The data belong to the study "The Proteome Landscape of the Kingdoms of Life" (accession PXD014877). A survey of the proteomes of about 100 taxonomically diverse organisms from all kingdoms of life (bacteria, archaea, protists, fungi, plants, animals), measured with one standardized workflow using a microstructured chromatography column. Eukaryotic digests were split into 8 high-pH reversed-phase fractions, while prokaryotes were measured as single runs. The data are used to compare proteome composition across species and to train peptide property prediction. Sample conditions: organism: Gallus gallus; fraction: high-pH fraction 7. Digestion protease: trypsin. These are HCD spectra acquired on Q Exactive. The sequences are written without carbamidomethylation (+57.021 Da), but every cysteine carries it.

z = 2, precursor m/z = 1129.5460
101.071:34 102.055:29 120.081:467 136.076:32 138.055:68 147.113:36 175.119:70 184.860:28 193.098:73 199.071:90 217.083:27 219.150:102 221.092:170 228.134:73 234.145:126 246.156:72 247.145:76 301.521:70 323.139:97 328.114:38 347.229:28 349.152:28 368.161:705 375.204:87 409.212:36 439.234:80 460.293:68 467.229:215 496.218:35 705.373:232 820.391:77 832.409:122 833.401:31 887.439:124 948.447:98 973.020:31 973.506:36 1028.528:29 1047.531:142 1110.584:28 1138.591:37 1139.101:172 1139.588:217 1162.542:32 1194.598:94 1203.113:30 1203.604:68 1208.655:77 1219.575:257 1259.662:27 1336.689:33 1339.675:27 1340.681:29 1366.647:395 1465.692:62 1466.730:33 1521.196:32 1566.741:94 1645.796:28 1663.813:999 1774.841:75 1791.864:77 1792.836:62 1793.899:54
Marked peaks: y15 = 1663.813, b3 = 368.161, Imm-F = 120.081, y12 = 1366.647, y11 = 1219.575, y6 = 705.373, b4 = 467.229, b2 = 221.092, y9 = 1047.531, y16-H2O^2 = 887.439, y15^2 = 832.409, int(FV-CO) = 219.150, y8 = 948.447, y14 = 1566.741, int(FVQ) = 375.204, a4 = 439.234, y7 = 820.391, y16 = 1791.864, int(FV) = 247.145, y16-NH3 = 1774.841, int(VQ) = 228.134, a2 = 193.098, y2 = 246.156, y1 = 175.119, y4 = 460.293, y13 = 1465.692, Imm-Q = 101.071, Imm-Y = 136.076, y10 = 1162.542, y15-H2O = 1645.796
Putative peptide: GYFVQPTVFGDVQDNMTIAR, firm
Modifications: none
Monoisotopic mass: 2257.0838 Da
Explained intensity: 73%
Protein match: aldehyde dehydrogenase (NAD(+)) (ALDH2, A0A8V1ABW8)
Protein positions: 463-482
Taxon: Gallus gallus